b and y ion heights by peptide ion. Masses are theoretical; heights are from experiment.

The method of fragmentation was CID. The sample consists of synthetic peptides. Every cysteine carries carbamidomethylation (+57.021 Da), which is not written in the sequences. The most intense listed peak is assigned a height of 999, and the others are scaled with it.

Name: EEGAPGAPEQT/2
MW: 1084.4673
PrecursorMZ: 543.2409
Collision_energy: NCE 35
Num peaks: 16
248.124 7 y2
259.092 45 b2
316.114 23 b3
377.167 8 y3
387.151 504 b4
474.219 654 y4
484.204 48 b5
602.278 19 y6
612.262 519 b7
699.331 999 y7
709.315 7 b8
770.368 7 y8
827.389 37 y9
838.358 30 b9
956.432 1 y10
966.416 27 b10

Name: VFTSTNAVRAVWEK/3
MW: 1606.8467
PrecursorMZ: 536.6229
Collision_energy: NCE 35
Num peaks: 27
247.144 131 b2
276.155 2 y2
281.155 7 y4++
348.192 24 b3
394.724 9 y6++
435.224 3 b4
444.259 12 y7++
462.235 12 y3
479.777 15 y8++
536.799 1 y9++
561.303 4 y4
573.817 6 b11++
630.838 95 y11++
632.340 10 y5
666.857 5 b12++
681.362 999 y12++
721.352 4 b7
731.378 16 b13++
754.896 72 y13++
788.441 2 y6
820.420 1 b8
887.510 1 y7
958.547 1 y8
976.521 1 b9
1047.558 1 b10
1146.627 1 b11
1173.637 1 y10

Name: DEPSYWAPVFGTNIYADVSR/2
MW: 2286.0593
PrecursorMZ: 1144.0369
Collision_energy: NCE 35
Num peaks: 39
342.130 2 b3
361.219 15 y3
429.162 5 b4
476.246 22 y4
547.283 24 y5
548.275 9 y10++
592.225 14 b5
621.809 1 y11++
671.344 2 y12++
710.347 90 y6
755.388 16 y14++
778.304 83 b6
823.431 30 y7
848.428 27 y15++
849.341 262 b7
929.960 20 y16++
937.474 54 y8
946.394 12 b8
973.476 2 y17++
1022.002 566 y18++
1038.521 53 y9
1045.463 78 b9
1086.523 27 y19++
1095.543 218 y10
1192.531 81 b10
1242.611 186 y11
1249.552 20 b11
1341.680 23 y12
1350.600 13 b12
1438.733 999 y13
1464.643 12 b13
1509.770 365 y14
1577.727 48 b14
1695.849 129 y15
1740.790 21 b15
1811.828 13 b16
1858.912 9 y16
1926.854 10 b17
1945.944 2 y17

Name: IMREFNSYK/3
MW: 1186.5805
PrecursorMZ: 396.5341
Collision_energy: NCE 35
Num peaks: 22
147.113 74 y1
199.108 13 y3++
201.120 15 b3++
245.132 52 b2
265.641 20 b4++
310.176 43 y2
329.663 24 y5++
339.176 72 b5++
397.208 1 y3
401.233 10 b3
439.713 15 b7++
472.235 999 y7++
511.251 102 y4
521.245 98 b8++
530.276 85 b4
537.755 983 y8++
658.320 12 y5
677.344 31 b5
787.362 6 y6
791.387 4 b6
878.419 3 b7
943.463 1 y7

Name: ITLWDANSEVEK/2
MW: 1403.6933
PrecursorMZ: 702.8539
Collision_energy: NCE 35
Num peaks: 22
215.139 72 b2
276.155 70 y2
328.223 51 b3
375.224 94 y3
446.206 30 y8++
504.266 67 y4
514.302 218 b4
539.246 88 y9++
591.298 125 y5
595.788 834 y10++
629.329 215 b5
646.312 152 y11++
776.378 372 y7
814.409 55 b7
891.405 999 y8
901.441 34 b8
1030.484 42 b9
1077.485 887 y9
1129.552 96 b10
1190.569 557 y10
1258.595 111 b11
1291.616 80 y11

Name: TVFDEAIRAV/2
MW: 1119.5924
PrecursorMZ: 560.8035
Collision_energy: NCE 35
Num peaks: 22
189.123 105 y2
201.123 230 b2
265.176 18 y5++
345.224 652 y3
348.192 60 b3
387.211 25 y7++
458.309 259 y4
460.745 668 y8++
463.219 69 b4
466.745 299 b8++
502.264 999 b9++
510.280 49 y9++
529.346 273 y5
592.261 80 b5
658.388 77 y6
663.298 105 b6
773.415 178 y7
776.383 284 b7
920.484 900 y8
932.484 343 b8
1003.521 140 b9
1019.552 2 y9

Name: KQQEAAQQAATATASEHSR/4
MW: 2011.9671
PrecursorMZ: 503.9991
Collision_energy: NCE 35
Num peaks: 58
175.119 6 y1
193.113 5 b3++
200.109 54 y3++
205.766 1 y5+++
229.445 3 y6+++
257.161 45 b2
262.151 19 y2
263.128 4 y7+++
286.807 3 y8+++
293.153 90 b5++
308.146 6 y5++
320.490 77 y9+++
328.672 213 b6++
343.664 11 y6++
344.169 16 y10+++
367.848 81 y11+++
385.219 80 b3
392.701 423 b7++
394.188 68 y7++
399.210 44 y3
410.534 170 y12+++
429.707 156 y8++
453.220 299 y13+++
456.730 550 b8++
476.899 193 y14+++
480.231 377 y9++
492.249 999 b9++
514.262 67 b4
515.749 698 y10++
527.767 68 b10++
528.253 91 y4
543.592 39 y16+++
551.268 815 y11++
578.291 60 b11++
585.299 241 b5
586.279 110 y17+++
613.626 19 b18+++
613.810 19 b12++
615.284 779 y5
615.297 779 y12++
628.965 57 y18+++
656.336 262 b6
664.334 9 b13++
679.326 298 y13++
686.322 21 y6
714.845 88 y14++
743.368 1 b15++
750.363 5 y15++
784.395 97 b7
787.369 14 y7
814.885 6 y16++
858.406 7 y8
876.419 1 b17++
878.914 4 y17++
912.453 12 b8
959.454 1 y9
983.490 4 b9
1030.491 1 y10

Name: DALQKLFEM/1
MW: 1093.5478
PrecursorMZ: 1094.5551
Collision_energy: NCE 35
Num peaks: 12
300.155 1 b3
426.169 8 y3
428.214 106 b4
539.253 30 y4
556.309 124 b5
667.348 245 y5
669.393 743 b6
795.407 85 y6
816.461 832 b7
908.491 85 y7
945.504 999 b8
979.528 289 y8

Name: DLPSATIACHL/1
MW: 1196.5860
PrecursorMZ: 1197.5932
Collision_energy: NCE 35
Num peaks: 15
413.203 26 b4
429.191 2 y3
484.240 83 b5
500.229 881 y4
585.288 6 b6
613.313 5 y5
698.372 999 b7
714.360 5 y6
769.409 11 b8
785.397 9 y7
872.429 879 y8
929.440 7 b9
969.482 44 y9
1066.499 845 b10
1082.566 409 y10

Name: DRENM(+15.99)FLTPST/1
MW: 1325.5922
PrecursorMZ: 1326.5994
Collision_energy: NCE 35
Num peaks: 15
401.178 10 b3
405.198 2 y4
515.221 20 b4
518.282 1 y5
662.256 12 b5
665.350 5 y6
809.325 13 b6
812.386 5 y7
922.409 26 b7
926.429 9 y8
1023.456 52 b8
1055.471 4 y9
1120.509 9 b9
1207.541 80 b10
1211.573 999 y10

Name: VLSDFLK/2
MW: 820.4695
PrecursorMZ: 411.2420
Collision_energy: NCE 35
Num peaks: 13
147.113 7 y1
213.160 243 b2
260.197 2 y2
300.192 8 b3
305.166 1 y5++
361.708 6 y6++
407.265 1 y3
415.219 1 b4
522.292 13 y4
562.287 2 b5
609.324 999 y5
675.371 11 b6
722.408 79 y6